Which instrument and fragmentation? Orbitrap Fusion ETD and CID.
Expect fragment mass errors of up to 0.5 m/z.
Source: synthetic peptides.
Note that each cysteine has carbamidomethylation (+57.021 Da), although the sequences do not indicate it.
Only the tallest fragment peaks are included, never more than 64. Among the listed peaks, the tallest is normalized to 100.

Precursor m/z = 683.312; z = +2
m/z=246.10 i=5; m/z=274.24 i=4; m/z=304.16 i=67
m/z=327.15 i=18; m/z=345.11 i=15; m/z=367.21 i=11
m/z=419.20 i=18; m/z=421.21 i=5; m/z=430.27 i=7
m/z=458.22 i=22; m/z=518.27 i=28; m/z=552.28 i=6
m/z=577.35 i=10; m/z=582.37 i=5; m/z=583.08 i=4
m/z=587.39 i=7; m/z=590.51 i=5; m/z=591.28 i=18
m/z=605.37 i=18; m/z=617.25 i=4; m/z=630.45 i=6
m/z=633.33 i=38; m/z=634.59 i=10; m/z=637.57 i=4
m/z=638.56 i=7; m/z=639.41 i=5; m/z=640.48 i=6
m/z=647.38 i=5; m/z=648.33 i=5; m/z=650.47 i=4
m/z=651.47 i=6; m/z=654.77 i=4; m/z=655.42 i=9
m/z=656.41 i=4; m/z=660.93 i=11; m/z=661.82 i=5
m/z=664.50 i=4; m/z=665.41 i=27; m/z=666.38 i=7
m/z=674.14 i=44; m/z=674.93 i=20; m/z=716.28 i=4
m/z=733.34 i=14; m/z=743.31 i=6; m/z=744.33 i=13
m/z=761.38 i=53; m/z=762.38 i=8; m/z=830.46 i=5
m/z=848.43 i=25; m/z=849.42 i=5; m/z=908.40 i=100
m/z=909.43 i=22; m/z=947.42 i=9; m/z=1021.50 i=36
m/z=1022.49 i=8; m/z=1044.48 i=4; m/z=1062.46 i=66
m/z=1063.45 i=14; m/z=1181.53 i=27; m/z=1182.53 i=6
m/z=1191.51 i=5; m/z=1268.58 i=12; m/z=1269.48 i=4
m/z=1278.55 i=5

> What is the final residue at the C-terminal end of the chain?
R = arginine.

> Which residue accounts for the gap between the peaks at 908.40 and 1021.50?
The peaks are 113.10 apart, matching leucine or isoleucine (L/I) with residue mass 113.08.

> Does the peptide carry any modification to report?
None to report.

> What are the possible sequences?
PSCLFQDVDER, 99%

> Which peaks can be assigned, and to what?
304.16 [y2]; 419.20 [y3]; 518.27 [y4]; 633.33 [y5]; 761.38 [y6]; 908.40 [y7]; 1021.50 [y8]; 1181.53 [y9]; 591.28 [y9(2+)]; 1268.58 [y10]; 345.11 [b3]; 458.22 [b4]; 605.37 [b5]; 733.34 [b6]; 848.43 [b7]; 947.42 [b8]; 1062.46 [b9]; 1191.51 [b10]; 743.31 [y6-18]; 744.33 [y6-17]; 327.15 [b3-18]; 587.39 [b5-18]; 716.28 [b6-17]; 830.46 [b7-18]; 1044.48 [b9-18]; 430.27 [a4]; 674.14 [precursor-18(2+)]; 762.38 [y6 iso1]; 849.42 [b7 iso1]; 909.43 [y7 iso1]; 1022.49 [y8 iso1]; 1063.45 [b9 iso1]; 1182.53 [y9 iso1]; 1269.48 [y10 iso1]